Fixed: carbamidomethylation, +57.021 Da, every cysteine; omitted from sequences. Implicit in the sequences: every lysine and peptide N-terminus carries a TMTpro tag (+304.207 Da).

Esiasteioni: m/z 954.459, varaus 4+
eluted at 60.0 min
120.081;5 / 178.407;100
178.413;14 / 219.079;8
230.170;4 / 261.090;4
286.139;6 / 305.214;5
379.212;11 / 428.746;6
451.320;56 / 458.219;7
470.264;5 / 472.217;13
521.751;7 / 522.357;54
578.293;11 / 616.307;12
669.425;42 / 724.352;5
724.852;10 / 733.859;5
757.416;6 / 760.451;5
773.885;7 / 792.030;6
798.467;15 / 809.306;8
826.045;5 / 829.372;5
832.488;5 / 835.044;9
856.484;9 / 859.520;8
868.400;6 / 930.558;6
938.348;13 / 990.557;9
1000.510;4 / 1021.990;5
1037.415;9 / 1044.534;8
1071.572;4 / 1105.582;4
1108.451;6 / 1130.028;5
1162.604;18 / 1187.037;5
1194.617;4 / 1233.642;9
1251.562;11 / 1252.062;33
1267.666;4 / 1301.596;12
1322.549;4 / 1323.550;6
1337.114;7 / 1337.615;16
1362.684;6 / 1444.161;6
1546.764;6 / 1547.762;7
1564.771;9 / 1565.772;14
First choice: HSVEVTNCFSVPHNESEDEVAVDMEFAK
Match confidence: 90%
Next best: none found
PTMs: only the fixed ones
Formula: C152[13C]14H254N38[15N]4O56S2
Theoretical neutral mass: 3813.8111 Da
Matched intensity: 42%
Cleavages seen: 12 of 27
Source protein: Eukaryotic translation initiation factor 3 subunit F (EIF3F, O00303)
Position in protein: 127-154
Organism: Homo sapiens
Residues whose order the peaks leave open: H1-E4, T6-N7, F9-V11, P12-D18, V20-V22, D23-M24
Marked peaks: 451.320 y1 +K; 522.357 y2 +A; 669.425 y3 +F; 798.467 y4 +E; 1044.534 y6 +DM; 757.416 b4; 379.212 b4++; 856.484 b5 +V; 428.746 b5++; 1071.572 b7 +TN; 616.307 b8++ +C; 1564.771 b11 +FSV; 1187.037 b18++; 1251.562 b19++ +E; 470.264 b6-H2O++; 724.352 b10-H2O++; 1546.764 b11-H2O; 773.885 b11-H2O++; 286.139 int. AVD; 120.081 Imm-F; 305.214 whole tag; 1547.762 b11-H2O isotope; 1565.772 b11 isotope

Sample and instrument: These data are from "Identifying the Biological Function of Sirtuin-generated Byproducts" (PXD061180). Sample organism: Homo sapiens. Conditions of this sample: strain: HCT116; material: cell lysate; extract: soluble fraction after 48-58 °C heat gradient; multiplexed treatments: water control, O-acetyl-ADP-ribose, ADP-ribose, nicotinamide, NAD, AMP (1 mM each). Proteolytic enzyme: trypsin. Data were collected with HCD fragmentation on Orbitrap Fusion Lumos.